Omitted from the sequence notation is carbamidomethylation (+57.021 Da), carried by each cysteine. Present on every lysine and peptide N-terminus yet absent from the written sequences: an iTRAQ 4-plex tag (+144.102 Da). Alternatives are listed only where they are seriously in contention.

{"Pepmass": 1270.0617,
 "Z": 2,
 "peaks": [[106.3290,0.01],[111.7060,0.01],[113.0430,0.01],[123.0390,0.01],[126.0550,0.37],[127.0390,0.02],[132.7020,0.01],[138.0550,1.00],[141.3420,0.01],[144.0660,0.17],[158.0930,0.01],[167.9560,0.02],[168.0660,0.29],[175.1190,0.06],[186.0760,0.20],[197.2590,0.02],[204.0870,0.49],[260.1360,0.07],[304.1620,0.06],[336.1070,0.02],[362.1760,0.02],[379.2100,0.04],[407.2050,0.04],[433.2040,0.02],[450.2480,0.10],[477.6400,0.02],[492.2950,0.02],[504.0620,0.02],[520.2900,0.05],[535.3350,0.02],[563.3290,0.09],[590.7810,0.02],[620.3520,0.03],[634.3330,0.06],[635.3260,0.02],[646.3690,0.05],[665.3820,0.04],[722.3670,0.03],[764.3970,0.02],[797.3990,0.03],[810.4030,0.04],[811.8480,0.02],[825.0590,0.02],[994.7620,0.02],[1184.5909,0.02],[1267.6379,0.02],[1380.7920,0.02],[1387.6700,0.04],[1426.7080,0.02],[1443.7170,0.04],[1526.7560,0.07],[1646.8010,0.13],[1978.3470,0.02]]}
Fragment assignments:
mz,ion
175.1190,y1+ +R
304.1620,y2+ +E
433.2040,y3+ +E
810.4030,y6+ +YTL
1184.5909,y9+ +FLN
260.1360,b1+ +D
407.2050,b2+ +F
520.2900,b3+ +L
634.3330,b4+ +N
797.3990,b5+ +Y
158.0930,y1-NH3+
379.2100,a2+
492.2950,a3+
138.0550,HexNAc fragment oxonium
144.0660,HexNAc fragment oxonium
168.0660,HexNAc-2H2O oxonium
186.0760,HexNAc-H2O oxonium
204.0870,HexNAc oxonium
722.3670,Y0++
1443.7170,Y0+
1646.8010,Y1+
Candidate: DFLN(HexNAc3Hex3)YTLEER
Probability: 0.90
Alternative assignments: none
Modified residues: an N-glycan of composition HexNAc3Hex3 on N4
Molecular formula: C104[13C]3H167N18[15N]O51
Error: -1.6 ppm
Share of listed intensity explained: 70%
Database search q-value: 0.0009
Protein match: Solute carrier family 2, facilitated glucose transporter member 3 (Slc2a3, P32037)
Taxon: Mus musculus
Observed mass: 2538.109 Da
Order not fixed by the main ion series: T6-L7

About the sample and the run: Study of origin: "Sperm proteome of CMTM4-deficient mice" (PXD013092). Sample origin: Mus musculus. Conditions of this sample: material: sperm; itraq mix: Cmtm4 knockout and wild type. The peptides come from proteins digested with trypsin. Instrument | Q Exactive.